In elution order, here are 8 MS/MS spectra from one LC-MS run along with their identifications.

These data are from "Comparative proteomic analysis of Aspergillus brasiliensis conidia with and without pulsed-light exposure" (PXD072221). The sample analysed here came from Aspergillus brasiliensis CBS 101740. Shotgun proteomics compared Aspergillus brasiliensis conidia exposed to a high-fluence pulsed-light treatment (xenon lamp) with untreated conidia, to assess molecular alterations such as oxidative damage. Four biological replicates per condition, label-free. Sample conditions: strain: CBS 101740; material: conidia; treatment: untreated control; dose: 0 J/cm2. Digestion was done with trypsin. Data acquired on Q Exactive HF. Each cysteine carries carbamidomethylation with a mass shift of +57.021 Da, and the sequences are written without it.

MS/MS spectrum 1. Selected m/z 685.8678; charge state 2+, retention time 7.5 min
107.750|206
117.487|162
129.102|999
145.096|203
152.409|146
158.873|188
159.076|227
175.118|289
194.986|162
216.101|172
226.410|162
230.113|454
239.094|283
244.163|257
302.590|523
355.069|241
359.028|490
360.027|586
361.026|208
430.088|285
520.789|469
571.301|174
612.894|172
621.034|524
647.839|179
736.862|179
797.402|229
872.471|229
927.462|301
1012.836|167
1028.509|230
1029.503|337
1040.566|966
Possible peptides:
1. SAATPAGAAETAKPK (90%)
Chemical formula: C58H99N17O21
Calculated monoisotopic mass: 1369.7201 Da
Mass error: +0.7 ppm
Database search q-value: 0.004
Species: Aspergillus brasiliensis
Assignments: 244.163 y2 | 872.471 y9 | 1040.566 y11 | 520.789 y11++ | 571.301 y12++ | 159.076 b2 | 230.113 b3 | 129.102 y1-H2O

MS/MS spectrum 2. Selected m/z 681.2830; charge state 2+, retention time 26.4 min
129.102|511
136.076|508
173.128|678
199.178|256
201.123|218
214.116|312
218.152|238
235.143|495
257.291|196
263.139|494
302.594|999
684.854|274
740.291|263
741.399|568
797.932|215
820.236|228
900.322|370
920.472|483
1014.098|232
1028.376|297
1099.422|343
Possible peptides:
1. VYAQCEECFR (90%)
Chemical formula: C57H84N16O19S2
Calculated monoisotopic mass: 1360.5540 Da
Mass error: -1.9 ppm
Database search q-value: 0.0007
Species: Aspergillus brasiliensis
Assignments: 740.291 y5 | 900.322 y6 | 1028.376 y7 | 1099.422 y8 | 263.139 b2 | 235.143 a2 | 136.076 Y immonium

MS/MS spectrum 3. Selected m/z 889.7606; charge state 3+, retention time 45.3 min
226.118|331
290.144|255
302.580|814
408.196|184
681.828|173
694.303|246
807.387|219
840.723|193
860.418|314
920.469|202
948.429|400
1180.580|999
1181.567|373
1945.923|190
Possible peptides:
1. GVNHVDYYPQADKPYLLTTSDDR (90%)
Chemical formula: C118H175N31O40
Calculated monoisotopic mass: 2666.2613 Da
Mass error: -0.5 ppm
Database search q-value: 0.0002
Species: Aspergillus brasiliensis
Assignments: 290.144 y2 | 694.303 y6 | 807.387 y7 | 920.469 y8 | 1180.580 y10 | 860.418 y15++ | 408.196 b4 | 948.429 b8 | 226.118 int. PQ

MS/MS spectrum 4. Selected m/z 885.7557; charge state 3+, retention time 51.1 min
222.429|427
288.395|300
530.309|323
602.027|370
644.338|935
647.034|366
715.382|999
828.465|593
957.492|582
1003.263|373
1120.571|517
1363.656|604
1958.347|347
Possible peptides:
1. ATDKEVLEENYGGEYELANGAAGVR (90%)
Chemical formula: C113H175N31O43
Calculated monoisotopic mass: 2654.2460 Da
Mass error: -0.3 ppm
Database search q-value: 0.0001
Species: Aspergillus brasiliensis
Assignments: 530.309 y6 | 715.382 y8 | 828.465 y9 | 1120.571 y11 | 1363.656 y14

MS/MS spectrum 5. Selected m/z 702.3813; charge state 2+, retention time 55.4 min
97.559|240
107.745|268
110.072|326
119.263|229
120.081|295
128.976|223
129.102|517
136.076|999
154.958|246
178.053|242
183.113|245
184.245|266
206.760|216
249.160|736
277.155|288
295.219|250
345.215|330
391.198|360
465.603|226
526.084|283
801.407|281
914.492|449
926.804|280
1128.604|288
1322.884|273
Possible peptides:
1. YINVINLDNPTK (90%)
Chemical formula: C63H102N16O20
Calculated monoisotopic mass: 1402.7456 Da
Mass error: +1.7 ppm
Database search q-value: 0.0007
Species: Aspergillus brasiliensis
Assignments: 345.215 y3 | 801.407 y7 | 914.492 y8 | 277.155 b2 | 391.198 b3 | 129.102 y1-H2O | 249.160 a2 | 136.076 Y immonium

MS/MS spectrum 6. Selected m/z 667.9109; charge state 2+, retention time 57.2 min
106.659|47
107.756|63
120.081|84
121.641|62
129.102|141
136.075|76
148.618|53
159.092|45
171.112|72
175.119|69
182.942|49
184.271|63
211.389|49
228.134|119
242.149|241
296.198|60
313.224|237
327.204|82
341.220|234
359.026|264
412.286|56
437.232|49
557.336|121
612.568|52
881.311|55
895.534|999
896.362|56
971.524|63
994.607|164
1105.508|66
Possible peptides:
1. LGAVVPLQPITAR (99%)
Chemical formula: C61H107N17O16
Calculated monoisotopic mass: 1333.8082 Da
Mass error: -0.7 ppm
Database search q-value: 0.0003
Species: Aspergillus brasiliensis
Assignments: 175.119 y1 | 557.336 y5 | 895.534 y8 | 994.607 y9 | 171.112 b2 | 242.149 b3 | 341.220 b4 | 313.224 a4 | 228.134 int. GAV | 296.198 int. VVP | 327.204 int. GAVV

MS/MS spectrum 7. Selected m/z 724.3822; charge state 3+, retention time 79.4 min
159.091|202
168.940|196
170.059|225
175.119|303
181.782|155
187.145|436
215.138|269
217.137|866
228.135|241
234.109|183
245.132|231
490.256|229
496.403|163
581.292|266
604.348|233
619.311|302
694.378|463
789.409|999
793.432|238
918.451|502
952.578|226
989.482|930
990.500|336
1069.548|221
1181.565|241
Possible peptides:
1. MIIYKDIISGDEVLADTFK (90%)
Chemical formula: C99H159N21O31S
Calculated monoisotopic mass: 2170.1232 Da
Mass error: +0.7 ppm
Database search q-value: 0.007
Species: Aspergillus brasiliensis
Assignments: 581.292 y5 | 694.378 y6 | 1181.565 y11 | 245.132 b2 | 217.137 a2

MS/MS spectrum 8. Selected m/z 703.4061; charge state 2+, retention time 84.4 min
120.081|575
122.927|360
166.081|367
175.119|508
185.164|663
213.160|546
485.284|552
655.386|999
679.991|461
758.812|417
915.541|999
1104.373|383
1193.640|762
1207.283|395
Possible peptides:
1. IVMFFLGLPNVR (90%)
Chemical formula: C68H108N16O14S
Calculated monoisotopic mass: 1404.7952 Da
Mass error: +1.8 ppm
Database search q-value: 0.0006
Species: Aspergillus brasiliensis
Assignments: 175.119 y1 | 485.284 y4 | 655.386 y6 | 915.541 y8 | 1193.640 y10 | 213.160 b2 | 185.164 a2 | 120.081 F immonium